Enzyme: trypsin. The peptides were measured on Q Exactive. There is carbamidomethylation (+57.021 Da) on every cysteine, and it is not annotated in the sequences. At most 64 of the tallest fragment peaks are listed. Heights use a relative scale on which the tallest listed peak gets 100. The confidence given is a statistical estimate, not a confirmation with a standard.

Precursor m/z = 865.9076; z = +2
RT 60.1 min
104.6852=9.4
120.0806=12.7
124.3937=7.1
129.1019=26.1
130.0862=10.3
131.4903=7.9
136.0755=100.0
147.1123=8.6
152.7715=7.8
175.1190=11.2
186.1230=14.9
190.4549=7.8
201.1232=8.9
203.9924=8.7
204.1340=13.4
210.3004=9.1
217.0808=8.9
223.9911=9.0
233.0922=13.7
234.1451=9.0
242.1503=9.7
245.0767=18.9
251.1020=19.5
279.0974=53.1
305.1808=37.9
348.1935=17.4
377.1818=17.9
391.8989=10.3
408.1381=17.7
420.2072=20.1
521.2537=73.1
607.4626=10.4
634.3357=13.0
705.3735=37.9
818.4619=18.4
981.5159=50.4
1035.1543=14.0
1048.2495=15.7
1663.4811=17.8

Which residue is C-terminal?
Lysine (K)

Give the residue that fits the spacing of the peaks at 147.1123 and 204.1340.
Subtraction gives 57.0217, which matches the residue mass of glycine (G) (57.0215).

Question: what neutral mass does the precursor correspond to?
From (m/z − 1.00728) × 2 we get 1729.801 Da.

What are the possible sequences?
- YDEENVYIAITDTGK (prob. 99%)

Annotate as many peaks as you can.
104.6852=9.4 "none"
120.0806=12.7 "none"
124.3937=7.1 "none"
129.1019=26.1 "y1-H2O"
130.0862=10.3 "y1-NH3"
131.4903=7.9 "none"
136.0755=100.0 "Y immonium"
147.1123=8.6 "y1"
152.7715=7.8 "none"
175.1190=11.2 "none"
186.1230=14.9 "y2-H2O"
190.4549=7.8 "none"
201.1232=8.9 "none"
203.9924=8.7 "none"
204.1340=13.4 "y2"
210.3004=9.1 "none"
217.0808=8.9 "TD internal"
223.9911=9.0 "none"
233.0922=13.7 "none"
234.1451=9.0 "none"
242.1503=9.7 "none"
245.0767=18.9 "DE internal"
251.1020=19.5 "a2"
279.0974=53.1 "b2"
305.1808=37.9 "y3"
348.1935=17.4 "none"
377.1818=17.9 "NVY internal"
391.8989=10.3 "none"
408.1381=17.7 "b3"
420.2072=20.1 "y4"
521.2537=73.1 "y5"
607.4626=10.4 "none"
634.3357=13.0 "y6"
705.3735=37.9 "y7"
818.4619=18.4 "y8"
981.5159=50.4 "y9"
1035.1543=14.0 "none"
1048.2495=15.7 "none"
1663.4811=17.8 "none"

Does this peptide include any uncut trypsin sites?
The peptide contains none.

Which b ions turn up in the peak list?
b2 and b3.

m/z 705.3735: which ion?
m/z 705.3735 is y7: the last 7 residues (AITDTGK), charge 1+.